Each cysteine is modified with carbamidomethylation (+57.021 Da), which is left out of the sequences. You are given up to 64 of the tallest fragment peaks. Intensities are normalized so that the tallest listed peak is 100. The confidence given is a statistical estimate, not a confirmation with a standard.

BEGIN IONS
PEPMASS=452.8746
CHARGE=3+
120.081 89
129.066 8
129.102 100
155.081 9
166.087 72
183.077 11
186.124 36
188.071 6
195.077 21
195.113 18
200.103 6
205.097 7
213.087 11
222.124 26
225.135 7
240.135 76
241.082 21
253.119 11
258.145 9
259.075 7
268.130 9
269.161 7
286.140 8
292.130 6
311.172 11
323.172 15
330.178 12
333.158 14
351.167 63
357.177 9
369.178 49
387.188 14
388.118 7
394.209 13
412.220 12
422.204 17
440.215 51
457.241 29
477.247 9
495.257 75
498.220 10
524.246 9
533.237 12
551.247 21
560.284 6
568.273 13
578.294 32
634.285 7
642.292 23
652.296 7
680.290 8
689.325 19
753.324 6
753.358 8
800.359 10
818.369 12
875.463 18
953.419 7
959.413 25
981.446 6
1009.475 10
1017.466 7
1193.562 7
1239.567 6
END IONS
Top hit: EKEAQEM[Oxidation]GKGSF
Conf.: high
Other contenders: n/a
Formula: C56H89N15O22S
Theoretical neutral mass: 1355.6027 Da
Intensity explained: 50%
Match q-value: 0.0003
Protein's organism: Caenorhabditis elegans
Measured neutral mass: 1355.602 Da
Peak assignments:
* 166.087 = y(1)
* 253.119 = y(2)
* 495.257 = y(5)
* 642.292 = y(6)
* 258.145 = b(2)
* 387.188 = b(3)
* 524.246 = b(9)++
* 292.130 = y(3)-H2O
* 477.247 = y(5)-H2O
* 578.294 = y(6)-CH4SO
* 753.324 = y(7)-H2O
* 240.135 = b(2)-H2O
* 369.178 = b(3)-H2O
* 440.215 = b(4)-H2O
* 568.273 = b(5)-H2O
* 186.124 = int(GK)
* 200.103 = int(AQ)
* 330.178 = int(GKGS)
* 333.158 = int(M[Oxidation]GK)
* 457.241 = int(KEAQ)
* 120.081 = immonium F

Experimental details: Sampled organism(s): Caenorhabditis elegans. Conditions of this sample: strain: syp-4::ha(ie29); gfp::cosa-1(meIs8); genotype: HA-tagged SYP-4, GFP-tagged COSA-1; material: meiotic nuclei from germline; time: young adult (48 hours after L1); medium: peptone-enriched nematode growth medium with E. coli OP50; treatment: bait: anti-HA antibody (SYP-4::HA); extract: anti-HA immunoprecipitation, in-gel digestion. Cleavage enzyme: chymotrypsin.